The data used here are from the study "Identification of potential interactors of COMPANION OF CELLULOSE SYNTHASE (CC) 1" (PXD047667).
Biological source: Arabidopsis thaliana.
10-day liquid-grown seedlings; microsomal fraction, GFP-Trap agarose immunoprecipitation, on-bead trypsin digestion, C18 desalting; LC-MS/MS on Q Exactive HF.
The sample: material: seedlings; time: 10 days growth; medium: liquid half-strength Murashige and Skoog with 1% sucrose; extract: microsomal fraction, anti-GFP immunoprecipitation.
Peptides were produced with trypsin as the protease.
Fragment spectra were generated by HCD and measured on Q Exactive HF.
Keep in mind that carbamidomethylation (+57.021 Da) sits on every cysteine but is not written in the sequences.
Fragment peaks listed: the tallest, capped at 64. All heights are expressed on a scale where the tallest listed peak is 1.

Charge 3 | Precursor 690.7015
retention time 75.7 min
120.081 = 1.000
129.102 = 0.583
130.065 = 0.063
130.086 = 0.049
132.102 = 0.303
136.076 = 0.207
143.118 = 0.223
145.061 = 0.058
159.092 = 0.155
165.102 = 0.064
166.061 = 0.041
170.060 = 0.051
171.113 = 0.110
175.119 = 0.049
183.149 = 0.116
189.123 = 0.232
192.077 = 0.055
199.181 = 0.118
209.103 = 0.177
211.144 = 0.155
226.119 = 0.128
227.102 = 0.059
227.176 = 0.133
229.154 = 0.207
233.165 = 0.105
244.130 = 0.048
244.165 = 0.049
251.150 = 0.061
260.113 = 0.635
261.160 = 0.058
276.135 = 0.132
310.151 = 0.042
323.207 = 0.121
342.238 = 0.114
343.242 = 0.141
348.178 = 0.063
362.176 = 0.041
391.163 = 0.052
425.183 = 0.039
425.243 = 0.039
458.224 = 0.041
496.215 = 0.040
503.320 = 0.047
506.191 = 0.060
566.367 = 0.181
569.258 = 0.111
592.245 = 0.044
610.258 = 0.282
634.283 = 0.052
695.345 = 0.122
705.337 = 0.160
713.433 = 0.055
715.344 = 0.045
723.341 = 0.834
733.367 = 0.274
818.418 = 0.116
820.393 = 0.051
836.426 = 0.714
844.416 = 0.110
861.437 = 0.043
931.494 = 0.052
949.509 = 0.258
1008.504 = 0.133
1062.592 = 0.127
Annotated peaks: [(132.102, "y1 +L"), (189.123, "y2 +G"), (503.320, "y5 +KVS"), (733.367, "y7 +DD"), (861.437, "y8 +Q"), (1008.504, "y9 +F"), (931.494, "y18²⁺"), (209.103, "b2 +AH"), (310.151, "b3 +T"), (496.215, "b5 +DA"), (610.258, "b7 +GG"), (723.341, "b8 +I"), (362.176, "b8²⁺"), (836.426, "b9 +I"), (949.509, "b10 +L"), (1062.592, "b11 +L"), (171.113, "y2-H2O"), (592.245, "b7-H2O"), (705.337, "b8-H2O"), (818.418, "b9-H2O"), (695.345, "a8"), (145.061, "int. SG"), (199.181, "int. II-CO"), (227.176, "int. II"), (233.165, "int. LF-CO"), (244.130, "int. DK"), (261.160, "int. LF"), (276.135, "int. FQ"), (391.163, "int. FQD"), (458.224, "int. DDKV"), (506.191, "int. FQDD"), (120.081, "imm(F)")]
Leading candidate: AHTDAGGIILLFQDDKVSGL
Confidence: likely
Alternatives: AHTDAGGLILLFQDDKVSGL - long shot
Leucine and isoleucine cannot be told apart here.
Neutral mass: 2069.083 Da